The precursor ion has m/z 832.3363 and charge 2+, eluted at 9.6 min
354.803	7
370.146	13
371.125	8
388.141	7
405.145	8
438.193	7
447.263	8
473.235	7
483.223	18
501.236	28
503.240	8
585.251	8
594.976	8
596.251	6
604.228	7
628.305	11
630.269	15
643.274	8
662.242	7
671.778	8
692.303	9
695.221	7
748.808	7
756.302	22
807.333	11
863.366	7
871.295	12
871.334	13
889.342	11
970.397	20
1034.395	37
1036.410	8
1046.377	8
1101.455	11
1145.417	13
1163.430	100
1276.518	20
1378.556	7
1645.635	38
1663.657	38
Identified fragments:
mz,ion
371.125,b4-NH3
388.141,b4
473.235,a5
483.223,b5-H2O
501.236,b5
630.269,b6
692.303,y6-CH4SO
756.302,y6
807.333,y7-CH4SO
871.334,y7
970.397,y8-CH4SO
1034.395,y8
1145.417,y9-H2O
1163.430,y9
1276.518,y10
1663.657,p
Suggested sequence: DGNTIEYDGM[Oxidation]TM[Oxidation]ER
Conf.: 90%
Elemental formula: C65H102N18O29S2
Precursor error: +4.7 ppm
Share of listed intensity explained: 61%
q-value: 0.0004
Residues whose order the peaks leave open: D1-T4, G9-R14

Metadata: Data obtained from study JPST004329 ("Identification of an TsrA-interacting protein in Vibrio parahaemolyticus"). The study asks how the small protein TsrA represses the type III secretion system 2 regulator VtrB in Vibrio parahaemolyticus. His-tagged TsrA on Ni-NTA beads was incubated with bacterial lysate, and a co-purifying band of about 17 kDa was cut from an SDS-PAGE gel and identified by LC-MS/MS. TsrA-His6 immobilised on Ni-NTA beads and incubated with V. parahaemolyticus lysate; bound proteins separated by SDS-PAGE, Coomassie stained, ~17 kDa band excised for LC-MS/MS protein identification. Experimental condition: organism: Vibrio parahaemolyticus; strain: RIMD2210633. The peptides come from proteins digested with trypsin.